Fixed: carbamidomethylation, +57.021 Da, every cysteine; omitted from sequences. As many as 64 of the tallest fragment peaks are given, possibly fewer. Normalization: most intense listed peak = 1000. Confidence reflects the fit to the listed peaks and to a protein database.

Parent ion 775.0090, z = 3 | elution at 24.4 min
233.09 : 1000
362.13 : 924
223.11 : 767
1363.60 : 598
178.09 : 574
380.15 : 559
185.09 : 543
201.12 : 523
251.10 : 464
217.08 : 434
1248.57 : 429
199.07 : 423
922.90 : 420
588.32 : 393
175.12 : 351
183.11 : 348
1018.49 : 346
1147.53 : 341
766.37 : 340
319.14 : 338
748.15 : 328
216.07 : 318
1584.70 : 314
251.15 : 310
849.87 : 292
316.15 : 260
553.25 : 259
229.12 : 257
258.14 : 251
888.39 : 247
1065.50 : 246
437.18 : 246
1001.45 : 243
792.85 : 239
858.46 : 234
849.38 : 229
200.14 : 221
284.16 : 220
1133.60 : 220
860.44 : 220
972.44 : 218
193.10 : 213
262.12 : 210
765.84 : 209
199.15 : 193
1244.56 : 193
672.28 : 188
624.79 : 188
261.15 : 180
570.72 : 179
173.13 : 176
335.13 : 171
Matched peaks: 199.07: int. SE-H2O, 201.12: int. EV-CO, 217.08: int. SE, 223.11: a(2), 229.12: int. EV, 233.09: b(2)-H2O, 251.10: b(2), 262.12: int. FN, 316.15: int. SEV, 319.14: int. FNG, 335.13: int. NGY, 362.13: b(3)-H2O, 380.15: b(3), 588.32: y(5), 624.79: y(10)^2, 849.38: y(14)^2, 858.46: y(7), 922.90: y(15)^2, 972.44: y(16)^2, 1001.45: y(8)-NH3, 1018.49: y(8), 1147.53: y(9), 1248.57: y(10), 1363.60: y(11)
Candidate: YSEVFNGYDTECNRPCAIK (prob. 0.99)
Formula: C99H147N27O34S2
Calculated mass: 2322.0045 Da
Intensity explained: 57%
Protein's organism: Plasmodium falciparum
Neutral mass: 2322.005 Da

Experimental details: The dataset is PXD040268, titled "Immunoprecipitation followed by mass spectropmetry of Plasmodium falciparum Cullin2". Origin (species): Plasmodium falciparum 3D7. The sample: material: asexual blood-stage parasites (saponin-isolated); genotype: PfCullin-2-cDDHA knock-in (HA-tagged); treatment: bait PfCullin-2-HA; extract: anti-HA immunoprecipitate. Peptides were produced with trypsin as the protease. Recorded with HCD fragmentation (instrument: Q Exactive HF).